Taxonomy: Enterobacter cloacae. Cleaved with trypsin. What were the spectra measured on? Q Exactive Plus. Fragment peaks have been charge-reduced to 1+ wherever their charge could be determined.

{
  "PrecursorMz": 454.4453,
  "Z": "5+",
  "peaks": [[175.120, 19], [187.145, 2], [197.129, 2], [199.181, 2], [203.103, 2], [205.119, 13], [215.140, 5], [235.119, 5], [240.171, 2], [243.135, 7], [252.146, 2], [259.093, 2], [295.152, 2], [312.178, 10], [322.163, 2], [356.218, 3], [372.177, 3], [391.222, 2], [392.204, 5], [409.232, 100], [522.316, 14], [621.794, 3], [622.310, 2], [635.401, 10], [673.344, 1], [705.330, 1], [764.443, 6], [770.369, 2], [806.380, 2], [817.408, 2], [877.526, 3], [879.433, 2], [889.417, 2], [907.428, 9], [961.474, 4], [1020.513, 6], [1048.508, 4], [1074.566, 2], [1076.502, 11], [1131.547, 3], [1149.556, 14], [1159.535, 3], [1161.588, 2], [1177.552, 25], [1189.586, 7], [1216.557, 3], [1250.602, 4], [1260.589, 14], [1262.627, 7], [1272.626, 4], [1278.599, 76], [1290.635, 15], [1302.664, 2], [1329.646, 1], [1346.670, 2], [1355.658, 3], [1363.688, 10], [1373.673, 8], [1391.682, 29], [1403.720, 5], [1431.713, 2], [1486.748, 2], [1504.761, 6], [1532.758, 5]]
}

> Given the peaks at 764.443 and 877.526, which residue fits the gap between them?
For a gap of 113.083, the match is leucine or isoleucine (L/I), with residue mass 113.084.

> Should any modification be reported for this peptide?
Modifications to report: none.

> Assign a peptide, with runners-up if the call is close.
TTDTHTLHIEEILELLPHR (almost certain)

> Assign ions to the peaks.
mz,ion
175.120,y1
187.145,int. TL-CO
197.129,int. TL-H2O
203.103,b2
205.119,y3^2
215.140,int. TL
235.119,int. PH
243.135,int. IE
259.093,int. EE
295.152,y2-NH3
312.178,y2
356.218,int. EIL
372.177,int. IEE
391.222,y3-H2O
392.204,y3-NH3
409.232,y3
522.316,y4
635.401,y5
764.443,y6
770.369,b7
817.408,b14^2
877.526,y7
879.433,a8
889.417,b8-H2O
907.428,b8
1020.513,b9
1131.547,b10-H2O
1149.556,b10
1250.602,a11
1260.589,b11-H2O
1278.599,b11
1363.688,a12
1373.673,b12-H2O
1391.682,b12
1486.748,b13-H2O
1504.761,b13